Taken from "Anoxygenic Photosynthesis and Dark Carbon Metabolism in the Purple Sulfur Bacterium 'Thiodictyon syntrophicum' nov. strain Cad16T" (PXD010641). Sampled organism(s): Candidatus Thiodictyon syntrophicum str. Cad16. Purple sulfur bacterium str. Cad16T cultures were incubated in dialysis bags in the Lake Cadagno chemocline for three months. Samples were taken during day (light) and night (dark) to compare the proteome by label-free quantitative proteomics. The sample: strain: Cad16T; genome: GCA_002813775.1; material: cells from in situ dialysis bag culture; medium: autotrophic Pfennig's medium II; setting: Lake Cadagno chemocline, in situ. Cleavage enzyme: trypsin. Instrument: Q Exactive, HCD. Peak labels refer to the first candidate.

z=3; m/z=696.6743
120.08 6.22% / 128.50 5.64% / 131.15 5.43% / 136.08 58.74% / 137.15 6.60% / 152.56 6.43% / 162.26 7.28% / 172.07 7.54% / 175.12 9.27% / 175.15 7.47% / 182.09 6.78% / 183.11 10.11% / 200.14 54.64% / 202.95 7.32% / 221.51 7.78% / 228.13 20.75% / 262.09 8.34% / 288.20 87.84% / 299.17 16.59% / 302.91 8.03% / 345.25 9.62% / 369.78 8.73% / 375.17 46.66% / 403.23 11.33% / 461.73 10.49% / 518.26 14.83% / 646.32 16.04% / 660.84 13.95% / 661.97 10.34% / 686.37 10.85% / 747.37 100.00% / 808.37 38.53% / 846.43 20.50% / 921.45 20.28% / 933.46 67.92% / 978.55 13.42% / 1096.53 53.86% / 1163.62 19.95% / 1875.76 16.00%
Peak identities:
- y1 +R, 175.12
- y2 +L, 288.20
- y3 +D, 403.23
- y4 +D, 518.26
- y5 +Q, 646.32
- y6 +T, 747.37
- y7 +V, 846.43
- y8 +S, 933.46
- y9 +Y, 1096.53
- b2 +M[Oxidation]N, 262.09
- b3 +I, 375.17
- b7, 808.37
- b8 +L, 921.45
- int. GN, 172.07
- int. NI-CO, 200.14
- int. NI, 228.13
- int. NLA, 299.17
- Imm-Y, 136.08
Leading candidate: M[Oxidation]NIYVGNLAYSVTQDDLR
ID confidence: 0.99
Not ruled out: none
Molecular formula: C90H142N24O31S
Theoretical neutral mass: 2086.9994 Da
Precursor mass error: +0.8 ppm
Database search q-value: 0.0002
From protein: RNA-binding protein (THSYN_07605, A0A2K8U601)
Stretches of unproven order: M1-N2, Y4-N7